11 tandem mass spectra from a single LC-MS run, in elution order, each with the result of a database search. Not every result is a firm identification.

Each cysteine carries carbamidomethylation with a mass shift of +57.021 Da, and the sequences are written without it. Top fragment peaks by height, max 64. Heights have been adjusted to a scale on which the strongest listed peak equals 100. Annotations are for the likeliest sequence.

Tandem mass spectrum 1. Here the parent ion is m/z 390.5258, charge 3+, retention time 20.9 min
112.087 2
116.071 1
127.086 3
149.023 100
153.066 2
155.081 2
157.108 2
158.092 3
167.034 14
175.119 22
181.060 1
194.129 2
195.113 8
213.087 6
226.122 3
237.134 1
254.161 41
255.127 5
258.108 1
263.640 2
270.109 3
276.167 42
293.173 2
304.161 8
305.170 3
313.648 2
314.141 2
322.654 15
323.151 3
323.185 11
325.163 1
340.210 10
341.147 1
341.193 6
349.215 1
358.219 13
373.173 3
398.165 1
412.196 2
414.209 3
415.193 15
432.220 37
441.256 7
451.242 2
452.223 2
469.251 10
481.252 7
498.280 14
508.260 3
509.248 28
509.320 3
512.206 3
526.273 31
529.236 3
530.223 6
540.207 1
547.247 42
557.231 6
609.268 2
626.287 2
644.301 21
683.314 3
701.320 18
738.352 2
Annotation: {"175.119": "y1 +R", "304.161": "y2 +E", "432.220": "y3 +Q", "547.247": "y4 +D", "644.301": "y5 +P", "322.654": "y5^2+", "701.320": "y6 +G", "415.193": "y7^2+ +Q", "254.161": "b2 +RP", "341.193": "b3 +S", "469.251": "b4 +Q", "526.273": "b5 +G", "263.640": "b5^2+", "738.352": "b7 +PD", "157.108": "y1-H2O", "158.092": "y1-NH3", "414.209": "y3-H2O", "529.236": "y4-H2O", "530.223": "y4-NH3", "626.287": "y5-H2O", "313.648": "y5-H2O^2+", "314.141": "y5-NH3^2+", "683.314": "y6-H2O", "237.134": "b2-NH3", "323.185": "b3-H2O", "451.242": "b4-H2O", "452.223": "b4-NH3", "226.122": "b4-H2O^2+", "508.260": "b5-H2O", "509.248": "b5-NH3", "255.127": "b5-NH3^2+", "441.256": "a4", "498.280": "a5", "127.086": "internal GP-CO", "155.081": "internal GP", "213.087": "internal PD", "258.108": "internal QE", "270.109": "internal GPD", "341.147": "internal PDQ", "398.165": "internal QGPD", "112.087": "imm(R-NH3)"}
Top candidate: RPSQGPDQER
Probability: 0.99
PTMs: none
Monoisotopic mass: 1168.5585 Da
Bonds covered: 8 of 9
Protein match: Growth/differentiation factor 9 (GDF9, O60383)
Neutral mass: 1168.556 Da

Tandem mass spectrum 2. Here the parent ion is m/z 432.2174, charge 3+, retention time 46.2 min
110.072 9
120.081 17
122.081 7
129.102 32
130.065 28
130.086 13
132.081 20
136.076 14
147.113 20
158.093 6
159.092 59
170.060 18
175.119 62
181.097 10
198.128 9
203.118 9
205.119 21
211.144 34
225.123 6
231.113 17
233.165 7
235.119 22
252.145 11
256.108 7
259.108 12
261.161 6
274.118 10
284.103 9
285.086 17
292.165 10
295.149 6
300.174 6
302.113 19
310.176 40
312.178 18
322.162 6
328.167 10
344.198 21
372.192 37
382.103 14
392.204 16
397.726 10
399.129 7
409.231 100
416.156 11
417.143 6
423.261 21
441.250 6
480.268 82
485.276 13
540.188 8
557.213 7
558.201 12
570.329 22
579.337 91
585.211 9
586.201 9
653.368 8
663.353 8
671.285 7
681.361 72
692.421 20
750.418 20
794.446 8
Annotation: {"175.119": "y1 +R", "312.178": "y2 +H", "409.231": "y3 +P", "205.119": "y3^2+", "480.268": "y4 +A", "579.337": "y5 +V", "692.421": "y6 +I", "302.113": "b2 +WD", "417.143": "b3 +N[Deamidated]", "158.093": "y1-NH3", "295.149": "y2-NH3", "392.204": "y3-NH3", "284.103": "b2-H2O", "399.129": "b3-H2O", "585.211": "b4-H2O", "274.118": "a2", "235.119": "internal PH", "110.072": "imm(H)", "159.092": "imm(W)"}
Top candidate: WDN[Deamidated]WIVAPHR
Probability: 0.55
Could also be: WDNWIVAPHR via the M+1 peak [0.40]
Protein match: Growth/differentiation factor 9 (GDF9, O60383)
Neutral mass: 1293.630 Da

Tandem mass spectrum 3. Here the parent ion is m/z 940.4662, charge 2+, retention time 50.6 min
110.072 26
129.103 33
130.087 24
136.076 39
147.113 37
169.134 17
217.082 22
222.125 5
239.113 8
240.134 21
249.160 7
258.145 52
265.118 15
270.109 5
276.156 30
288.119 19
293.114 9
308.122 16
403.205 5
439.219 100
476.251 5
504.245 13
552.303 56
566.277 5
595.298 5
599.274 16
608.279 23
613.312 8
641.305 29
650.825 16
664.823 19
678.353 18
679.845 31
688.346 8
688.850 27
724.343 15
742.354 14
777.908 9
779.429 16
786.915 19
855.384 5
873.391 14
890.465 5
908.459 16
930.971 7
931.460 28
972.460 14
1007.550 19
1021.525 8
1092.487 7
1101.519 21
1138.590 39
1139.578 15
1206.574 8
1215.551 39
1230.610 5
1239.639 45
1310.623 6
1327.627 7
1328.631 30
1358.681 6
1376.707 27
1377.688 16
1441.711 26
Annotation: {"147.113": "y1 +K", "276.156": "y2 +E", "439.219": "y3 +Y", "552.303": "y4 +I", "779.429": "y6 +NI", "908.459": "y7 +Q[Deamidated]", "1007.550": "y8 +V", "1138.590": "y9 +M", "1239.639": "y10 +T", "1376.707": "y11 +H", "688.850": "y11^2+", "786.915": "y13^2+ +PV", "308.122": "b3 +YGS", "504.245": "b5 +PV", "641.305": "b6 +H", "742.354": "b7 +T", "873.391": "b8 +M", "972.460": "b9 +V", "1101.519": "b10 +Q[Deamidated]", "1215.551": "b11 +N", "608.279": "b11^2+", "1328.631": "b12 +I", "664.823": "b12^2+", "1441.711": "b13 +I", "129.103": "y1-H2O", "130.087": "y1-NH3", "258.145": "y2-H2O", "890.465": "y7-H2O", "1358.681": "y11-H2O", "679.845": "y11-H2O^2+", "777.908": "y13-H2O^2+", "724.343": "b7-H2O", "855.384": "b8-H2O", "599.274": "b11-H2O^2+", "1310.623": "b12-H2O", "476.251": "a5", "613.312": "a6", "931.460": "precursor-H2O^2+", "239.113": "internal HT", "265.118": "internal YE-CO", "293.114": "internal YE", "566.277": "internal PVHTM", "110.072": "imm(H)", "136.076": "imm(Y)"}
Top candidate: YGSPVHTMVQ[Deamidated]NIIYEK
Probability: 0.95
PTMs: deamidation on Q10
Monoisotopic mass: 1878.9186 Da
Bonds covered: 12 of 15
Protein match: Growth/differentiation factor 9 (GDF9, O60383)
Neutral mass: 1878.918 Da

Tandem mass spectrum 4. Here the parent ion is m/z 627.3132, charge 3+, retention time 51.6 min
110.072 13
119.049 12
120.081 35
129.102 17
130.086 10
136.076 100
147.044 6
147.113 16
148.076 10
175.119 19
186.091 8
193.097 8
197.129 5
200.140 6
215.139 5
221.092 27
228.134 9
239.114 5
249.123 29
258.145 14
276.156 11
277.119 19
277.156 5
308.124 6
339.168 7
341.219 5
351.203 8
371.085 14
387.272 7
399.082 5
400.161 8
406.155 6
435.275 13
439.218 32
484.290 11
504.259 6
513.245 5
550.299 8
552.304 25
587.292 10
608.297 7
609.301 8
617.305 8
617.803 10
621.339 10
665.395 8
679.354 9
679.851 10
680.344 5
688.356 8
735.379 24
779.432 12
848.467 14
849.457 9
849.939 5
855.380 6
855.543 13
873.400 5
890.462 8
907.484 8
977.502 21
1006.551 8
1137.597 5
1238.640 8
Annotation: {"147.113": "y1 +K", "276.156": "y2 +E", "439.218": "y3 +Y", "552.304": "y4 +I", "665.395": "y5 +I", "779.432": "y6 +N", "907.484": "y7 +Q", "1006.551": "y8 +V", "1137.597": "y9 +M", "1238.640": "y10 +T", "688.356": "y11^2+ +H", "221.092": "b2 +YG", "308.124": "b3 +S", "873.400": "b8", "129.102": "y1-H2O", "130.086": "y1-NH3", "258.145": "y2-H2O", "890.462": "y7-NH3", "679.354": "y11-H2O^2+", "679.851": "y11-NH3^2+", "849.939": "y15-NH3^2+", "855.380": "b8-H2O", "193.097": "a2", "197.129": "internal PV", "200.140": "internal VQ-CO", "228.134": "internal VQ", "239.114": "internal HT", "277.156": "internal IY", "341.219": "internal NII", "110.072": "imm(H)", "136.076": "imm(Y)"}
Top candidate: YGSPVHTMVQNIIYEK via the M+1 peak
Probability: 0.90
PTMs: none
Monoisotopic mass: 1877.9346 Da
Bonds covered: 13 of 15
Protein match: Growth/differentiation factor 9 (GDF9, O60383)
Neutral mass: 1878.918 Da (M+1 peak)

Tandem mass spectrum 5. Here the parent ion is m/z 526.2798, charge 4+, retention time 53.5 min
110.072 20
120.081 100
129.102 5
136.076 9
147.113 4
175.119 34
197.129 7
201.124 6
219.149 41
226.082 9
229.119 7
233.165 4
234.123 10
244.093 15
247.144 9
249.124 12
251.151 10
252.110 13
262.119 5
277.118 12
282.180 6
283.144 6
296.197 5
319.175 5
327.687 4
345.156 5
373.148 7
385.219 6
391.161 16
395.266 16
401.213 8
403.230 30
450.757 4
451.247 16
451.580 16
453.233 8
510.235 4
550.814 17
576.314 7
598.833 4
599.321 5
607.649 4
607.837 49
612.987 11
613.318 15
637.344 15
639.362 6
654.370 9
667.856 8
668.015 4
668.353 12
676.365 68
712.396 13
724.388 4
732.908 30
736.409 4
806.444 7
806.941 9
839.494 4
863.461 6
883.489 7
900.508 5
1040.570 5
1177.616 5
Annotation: {"175.119": "y1 +R", "401.213": "y3 +PE", "654.370": "y5 +PR", "327.687": "y5^2+", "900.508": "y7 +FV", "450.757": "y7^2+", "550.814": "y9^2+ +SI", "607.837": "y10^2+ +N", "676.365": "y11^2+ +H", "451.247": "y11^3+", "732.908": "y12^2+ +L", "806.444": "y13^2+ +F", "863.461": "y14^2+ +N", "668.015": "y16^3+ +FE", "247.144": "b2 +VF", "637.344": "y5-NH3", "319.175": "y5-NH3^2+", "736.409": "y6-NH3", "598.833": "y10-H2O^2+", "599.321": "y10-NH3^2+", "667.856": "y11-NH3^2+", "724.388": "y12-NH3^2+", "219.149": "a2", "197.129": "internal VP", "201.124": "internal SI", "226.082": "internal EN-H2O", "234.123": "internal NF-CO", "244.093": "internal EN", "249.124": "internal FE-CO", "251.151": "internal LH", "252.110": "internal HN", "262.119": "internal NF", "277.118": "internal FE", "373.148": "internal FEN-H2O", "391.161": "internal FEN", "110.072": "imm(H)", "120.081": "imm(F)", "451.580": "y11^3+ isotope", "668.353": "y16^3+ isotope", "806.941": "y13^2+ isotope"}
Top candidate: VFENFLHNSIFVPRPER via the M+1 peak
Probability: 0.90
PTMs: none
Monoisotopic mass: 2100.0905 Da
Bonds covered: 12 of 16
Protein match: Insulin-like growth factor 1 receptor (IGF1R, P08069)
Neutral mass: 2101.090 Da (M+1 peak)

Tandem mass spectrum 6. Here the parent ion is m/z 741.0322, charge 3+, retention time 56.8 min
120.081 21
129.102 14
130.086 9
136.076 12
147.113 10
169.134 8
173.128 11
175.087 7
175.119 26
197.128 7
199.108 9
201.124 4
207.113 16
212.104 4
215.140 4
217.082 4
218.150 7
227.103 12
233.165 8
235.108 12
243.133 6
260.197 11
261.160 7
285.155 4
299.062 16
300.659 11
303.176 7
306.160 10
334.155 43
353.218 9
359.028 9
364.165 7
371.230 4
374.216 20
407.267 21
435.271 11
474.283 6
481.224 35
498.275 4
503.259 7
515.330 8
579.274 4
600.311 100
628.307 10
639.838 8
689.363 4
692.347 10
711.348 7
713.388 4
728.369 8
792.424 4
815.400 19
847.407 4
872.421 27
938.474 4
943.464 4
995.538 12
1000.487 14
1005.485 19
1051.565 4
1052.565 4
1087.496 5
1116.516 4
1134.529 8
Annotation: {"175.119": "y1 +R", "303.176": "y2 +Q", "374.216": "y3 +A", "503.259": "y4 +E", "600.311": "y5 +P", "300.659": "y5^2+", "728.369": "y6 +Q", "815.400": "y7 +S", "872.421": "y8 +G", "943.464": "y9 +A", "1000.487": "y10 +G", "1087.496": "y11 +S", "711.348": "y6-NH3", "120.081": "imm(F)"}
Top candidate: GNSELLAFLTSSGAGSQPEAQR via the M+1 peak
Probability: 0.55
Could also be: GN[Deamidated]SELLAFLTSSGAGSQPEAQR [0.35]
Protein match: Probable tRNA (uracil-O(2)-)-methyltransferase (TRMT44, Q8IYL2)
Neutral mass: 2220.075 Da (M+1 peak)

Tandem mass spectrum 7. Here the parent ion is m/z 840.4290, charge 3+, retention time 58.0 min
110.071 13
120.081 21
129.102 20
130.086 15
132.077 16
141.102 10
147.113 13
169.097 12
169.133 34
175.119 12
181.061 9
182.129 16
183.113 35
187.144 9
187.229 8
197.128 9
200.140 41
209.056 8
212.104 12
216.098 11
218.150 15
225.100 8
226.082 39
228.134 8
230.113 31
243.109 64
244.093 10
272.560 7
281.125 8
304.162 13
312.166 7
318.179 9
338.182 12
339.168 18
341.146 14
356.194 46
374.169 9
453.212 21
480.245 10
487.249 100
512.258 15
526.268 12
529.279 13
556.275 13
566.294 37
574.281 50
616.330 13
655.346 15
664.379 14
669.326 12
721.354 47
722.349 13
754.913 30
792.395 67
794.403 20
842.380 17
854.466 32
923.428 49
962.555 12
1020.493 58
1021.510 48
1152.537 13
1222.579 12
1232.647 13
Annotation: {"147.113": "y1 +K", "487.249": "y4 +PNE", "574.281": "y5 +S", "721.354": "y6 +F", "792.395": "y7 +A", "923.428": "y8 +M", "1152.537": "y10 +TQ", "228.134": "b2 +QV", "356.194": "b3 +Q", "129.102": "y1-H2O", "130.086": "y1-NH3", "556.275": "y5-H2O", "338.182": "b3-H2O", "339.168": "b3-NH3", "453.212": "b4-NH3", "566.294": "b5-NH3", "664.379": "b6-H2O", "200.140": "a2", "212.104": "internal PN", "216.098": "internal NE-CO", "225.100": "internal HS", "226.082": "internal NE-H2O", "230.113": "internal TQ", "243.109": "internal QN", "244.093": "internal NE", "341.146": "internal PNE", "110.071": "imm(H)", "120.081": "imm(F)"}
Top candidate: QVQNLVFHSLTVTQMAFSPNEK via the M+1 peak
Probability: 0.90
PTMs: none
Monoisotopic mass: 2517.2686 Da
Bonds covered: 9 of 21
Protein match: Elongator complex protein 2 (ELP2, Q6IA86)
Neutral mass: 2518.265 Da (M+1 peak)

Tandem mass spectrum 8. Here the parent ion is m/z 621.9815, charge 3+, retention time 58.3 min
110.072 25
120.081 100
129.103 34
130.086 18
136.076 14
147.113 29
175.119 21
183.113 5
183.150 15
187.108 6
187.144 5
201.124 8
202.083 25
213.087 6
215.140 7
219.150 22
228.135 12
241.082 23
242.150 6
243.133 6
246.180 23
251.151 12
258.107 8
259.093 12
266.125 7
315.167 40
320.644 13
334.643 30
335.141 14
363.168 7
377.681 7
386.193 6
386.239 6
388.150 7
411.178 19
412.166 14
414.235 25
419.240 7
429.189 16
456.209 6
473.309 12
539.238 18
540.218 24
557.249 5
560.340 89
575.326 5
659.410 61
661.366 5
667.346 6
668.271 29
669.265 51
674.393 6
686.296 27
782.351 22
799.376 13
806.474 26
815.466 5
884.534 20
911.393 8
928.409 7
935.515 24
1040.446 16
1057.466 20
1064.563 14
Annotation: {"147.113": "y1 +K", "246.180": "y2 +V", "473.309": "y4 +NL", "560.340": "y5 +S", "659.410": "y6 +V", "806.474": "y7 +F", "935.515": "y8 +E", "1064.563": "y9 +E", "429.189": "b3 +QYH", "557.249": "b4 +Q", "686.296": "b5 +E", "799.376": "b6 +I", "928.409": "b7 +E", "1057.466": "b8 +E", "129.103": "y1-H2O", "130.086": "y1-NH3", "411.178": "b3-H2O", "412.166": "b3-NH3", "539.238": "b4-H2O", "540.218": "b4-NH3", "668.271": "b5-H2O", "669.265": "b5-NH3", "334.643": "b5-H2O^2+", "335.141": "b5-NH3^2+", "782.351": "b6-NH3", "911.393": "b7-NH3", "1040.446": "b8-NH3", "187.108": "internal VS", "202.083": "internal SN", "215.140": "internal EI-CO", "228.135": "internal NL", "241.082": "internal EE-H2O", "243.133": "internal EI", "258.107": "internal QE", "259.093": "internal EE", "266.125": "internal HQ", "315.167": "internal SNL", "414.235": "internal VSNL", "110.072": "imm(H)", "120.081": "imm(F)", "136.076": "imm(Y)"}
Top candidate: QYHQEIEEFVSNLVK via the M+1 peak
Probability: 0.90
PTMs: none
Monoisotopic mass: 1861.9210 Da
Bonds covered: 11 of 14
Protein match: Zinc finger CCHC domain-containing protein 8 (ZCCHC8, Q6NZY4)
Neutral mass: 1862.923 Da (M+1 peak)

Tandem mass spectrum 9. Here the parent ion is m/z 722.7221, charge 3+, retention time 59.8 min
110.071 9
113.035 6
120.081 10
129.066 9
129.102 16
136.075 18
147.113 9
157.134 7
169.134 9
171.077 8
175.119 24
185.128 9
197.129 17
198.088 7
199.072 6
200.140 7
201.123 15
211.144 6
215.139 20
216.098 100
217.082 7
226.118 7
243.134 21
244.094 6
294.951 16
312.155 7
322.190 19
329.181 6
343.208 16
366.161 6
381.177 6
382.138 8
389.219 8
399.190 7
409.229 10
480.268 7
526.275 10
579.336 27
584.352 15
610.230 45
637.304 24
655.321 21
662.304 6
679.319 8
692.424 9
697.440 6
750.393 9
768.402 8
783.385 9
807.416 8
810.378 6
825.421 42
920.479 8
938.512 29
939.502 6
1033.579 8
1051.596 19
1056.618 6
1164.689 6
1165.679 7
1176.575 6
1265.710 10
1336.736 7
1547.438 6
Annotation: {"147.113": "y1 +K", "526.275": "y4 +NQH", "655.321": "y5 +E", "768.402": "y6 +I", "825.421": "y7 +G", "938.512": "y8 +L", "1051.596": "y9 +L", "1164.689": "y10 +L", "1265.710": "y11 +T", "1336.736": "y12 +A", "216.098": "b2 +TN", "329.181": "b3 +I", "129.102": "y1-H2O", "637.304": "y5-H2O", "750.393": "y6-H2O", "807.416": "y7-H2O", "920.479": "y8-H2O", "1033.579": "y9-H2O", "198.088": "b2-H2O", "199.072": "b2-NH3", "312.155": "b3-NH3", "399.190": "b4-NH3", "197.129": "internal TL-H2O", "201.123": "internal IS", "215.139": "internal TL", "217.082": "internal SE", "243.134": "internal IE", "244.094": "internal EN", "110.071": "imm(H)"}
Top candidate: TNISEVNAATLLLGIENQHK via the M+1 peak
Probability: 0.80
Could also be: TNISEVN[Deamidated]AATLLLGIENQHK [0.10]
Protein match: Abnormal spindle-like microcephaly-associated protein (ASPM, Q8IZT6)
Neutral mass: 2165.144 Da (M+1 peak)

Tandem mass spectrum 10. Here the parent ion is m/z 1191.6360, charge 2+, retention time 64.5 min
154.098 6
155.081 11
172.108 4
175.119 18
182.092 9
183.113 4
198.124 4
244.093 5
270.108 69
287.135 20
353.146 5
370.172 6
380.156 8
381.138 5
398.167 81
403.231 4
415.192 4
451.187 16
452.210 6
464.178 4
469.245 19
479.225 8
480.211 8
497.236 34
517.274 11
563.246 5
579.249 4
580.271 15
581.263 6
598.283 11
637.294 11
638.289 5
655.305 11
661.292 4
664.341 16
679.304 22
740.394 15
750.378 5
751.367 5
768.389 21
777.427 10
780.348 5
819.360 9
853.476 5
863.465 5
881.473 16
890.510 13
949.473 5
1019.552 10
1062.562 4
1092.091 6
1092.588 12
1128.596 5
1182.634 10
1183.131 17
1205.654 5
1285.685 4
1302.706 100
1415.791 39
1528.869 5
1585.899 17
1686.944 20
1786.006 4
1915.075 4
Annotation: {"175.119": "y1 +R", "403.231": "y3 +LD", "517.274": "y4 +N", "664.341": "y5 +F", "777.427": "y6 +L", "890.510": "y7 +L", "1019.552": "y8 +E", "1205.654": "y10 +SV", "1302.706": "y11 +P", "1415.791": "y12 +L", "1528.869": "y13 +I", "1585.899": "y14 +G", "1686.944": "y15 +T", "1786.006": "y16 +V", "1092.091": "y20^2+", "1285.685": "y11-NH3", "182.092": "b2-H2O", "579.249": "b6-H2O", "679.304": "b7-NH3", "780.348": "b8-NH3", "949.473": "b10-H2O", "1062.562": "b11-H2O", "172.108": "a2", "1182.634": "precursor-H2O^2+", "1183.131": "precursor-NH3^2+", "155.081": "internal PG", "244.093": "internal DQ", "270.108": "internal PGD", "398.167": "internal PGDQ", "497.236": "internal PGDQV", "598.283": "internal PGDQVT", "1092.588": "y20^2+ isotope"}
Top candidate: QAPGDQVTGILPSVELLFNLDR
Probability: 0.99
PTMs: none
Monoisotopic mass: 2381.2591 Da
Bonds covered: 15 of 21
Protein match: Growth/differentiation factor 9 (GDF9, O60383)
Neutral mass: 2381.257 Da

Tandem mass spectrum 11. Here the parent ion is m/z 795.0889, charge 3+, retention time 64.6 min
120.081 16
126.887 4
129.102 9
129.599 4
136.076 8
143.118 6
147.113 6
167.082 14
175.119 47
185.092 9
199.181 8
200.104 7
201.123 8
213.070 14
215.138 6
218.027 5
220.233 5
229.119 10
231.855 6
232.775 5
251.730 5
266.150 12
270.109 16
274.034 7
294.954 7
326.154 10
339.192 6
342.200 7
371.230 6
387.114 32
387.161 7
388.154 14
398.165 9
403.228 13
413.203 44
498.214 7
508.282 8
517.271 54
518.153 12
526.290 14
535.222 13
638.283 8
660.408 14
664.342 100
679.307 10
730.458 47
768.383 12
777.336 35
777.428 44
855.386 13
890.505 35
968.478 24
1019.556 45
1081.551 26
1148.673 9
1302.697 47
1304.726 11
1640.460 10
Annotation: {"175.119": "y1 +R", "403.228": "y3 +LD", "517.271": "y4 +N", "664.342": "y5 +F", "777.428": "y6 +L", "890.505": "y7 +L", "1019.556": "y8 +E", "1302.697": "y11 +PSV", "200.104": "b2 +QA", "855.386": "b9", "968.478": "b10 +I", "1081.551": "b11 +L", "679.307": "b7-H2O", "167.082": "internal PS-H2O", "185.092": "internal PS", "201.123": "internal VT", "229.119": "internal Q[Deamidated]V", "270.109": "internal PGD", "342.200": "internal VEL", "371.230": "internal VTGI", "413.203": "internal PSVE", "526.290": "internal PSVEL", "120.081": "imm(F)"}
Top candidate: QAPGDQ[Deamidated]VTGILPSVELLFNLDR
Probability: 0.80
Could also be: Q[Deamidated]APGDQVTGILPSVELLFNLDR [0.20]
Protein match: Growth/differentiation factor 9 (GDF9, O60383)
Neutral mass: 2382.245 Da

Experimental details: The sample comes from Homo sapiens. Protease for the digest: trypsin. For these spectra the fragmentation method was HCD.